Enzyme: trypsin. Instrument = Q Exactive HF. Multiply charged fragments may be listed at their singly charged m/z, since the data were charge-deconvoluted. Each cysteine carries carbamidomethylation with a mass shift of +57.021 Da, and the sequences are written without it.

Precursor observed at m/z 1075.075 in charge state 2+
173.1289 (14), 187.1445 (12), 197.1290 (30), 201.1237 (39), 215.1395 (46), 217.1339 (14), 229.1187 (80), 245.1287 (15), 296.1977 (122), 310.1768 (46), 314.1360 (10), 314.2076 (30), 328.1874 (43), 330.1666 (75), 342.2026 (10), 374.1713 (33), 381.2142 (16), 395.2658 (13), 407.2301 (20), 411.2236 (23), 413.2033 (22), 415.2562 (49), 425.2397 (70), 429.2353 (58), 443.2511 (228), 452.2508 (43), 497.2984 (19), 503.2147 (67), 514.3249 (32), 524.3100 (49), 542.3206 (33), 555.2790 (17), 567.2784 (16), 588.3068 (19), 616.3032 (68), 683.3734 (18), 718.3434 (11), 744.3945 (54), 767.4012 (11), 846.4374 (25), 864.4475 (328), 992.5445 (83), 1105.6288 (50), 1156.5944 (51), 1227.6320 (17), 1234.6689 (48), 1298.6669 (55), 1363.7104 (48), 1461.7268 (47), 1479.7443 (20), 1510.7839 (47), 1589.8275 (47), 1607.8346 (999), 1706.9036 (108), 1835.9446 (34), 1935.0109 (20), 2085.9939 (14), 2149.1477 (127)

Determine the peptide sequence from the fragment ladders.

The precursor at m/z 1075.075, charge 2+, has a neutral mass of 2148.135 Da.

Reading from the C-terminal end, the y series starts at water plus a proton (19.018):
y2 310.1768: +291.1590 = a mass that would fit K + Y
y3 381.2142: +71.0374 = A
y4 452.2508: +71.0366 = A
y5 567.2784: +115.0276 = D
y7 767.4012: +200.1228 = a mass that would fit L/I + S, or T + V
y8 864.4475: +97.0463 = P
y9 992.5445: +128.0970 = K
y10 1105.6288: +113.0843 = L/I
y11 1234.6689: +129.0401 = E
y12 1363.7104: +129.0415 = E
y13 1510.7839: +147.0735 = F
y14 1607.8346: +97.0507 = P
y15 1706.9036: +99.0690 = V
y16 1835.9446: +129.0410 = E
y17 1935.0109: +99.0663 = V
Spacing between the final y ion and MH+: 214.13 = a mass that would fit L/I + T

Reading the b ions from the N-terminus, with a proton (1.007) as the start:
b2 215.1395: +214.1322 = a mass that would fit L/I + T
b3 314.2076: +99.0681 = V
b4 443.2511: +129.0435 = E
b5 542.3206: +99.0695 = V

What the steps support is [214.1322 Da]VEVPFEELKP[200.1228 Da]DAA[291.1590 Da]; they leave the rest open. I and L are not distinguished.

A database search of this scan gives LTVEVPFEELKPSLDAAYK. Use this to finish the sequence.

214.1322 Da is LT, whose residues add up to 214.132.
200.1228 Da is SL, whose residues add up to 200.116.
291.1590 Da is YK, whose residues add up to 291.158.
Whole peptide: calculated 2148.135 Da, measured 2148.135.

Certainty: near certain
Peak labels: 1607.8346 is y14 | 864.4475 is y8 | 443.2511 is b4 | 2149.1477 is precursor | 296.1977 is b3-H2O | 1706.9036 is y15 | 992.5445 is y9 | 229.1187 is internal VE | 330.1666 is internal TVE | 425.2397 is b4-H2O | 616.3032 is internal PFEEL | 503.2147 is internal PFEE | 429.2353 is internal TVEV | 744.3945 is internal PFEELK | 1105.6288 is y10 | 524.3100 is b5-H2O | 415.2562 is a4 | 1234.6689 is y11 | 1363.7104 is y12 | 1510.7839 is y13 | 1589.8275 is y14-H2O | 310.1768 is y2 | 215.1395 is b2 | 452.2508 is y4 | 328.1874 is internal VEV | 201.1237 is internal TV | 1835.9446 is y16 | 542.3206 is b5 | 374.1713 is internal PFE | 514.3249 is a5 | 314.2076 is b3 | 197.1290 is b2-H2O | 846.4374 is y8-H2O | 413.2033 is internal PSLD | 1935.0109 is y17 | 683.3734 is b12-NH3++ | 555.2790 is internal PSLDAA | 567.2784 is y5 | 381.2142 is y3 | 245.1287 is internal PF | 173.1289 is internal TV-CO | 217.1339 is internal PF-CO | 187.1445 is a2 | 767.4012 is y7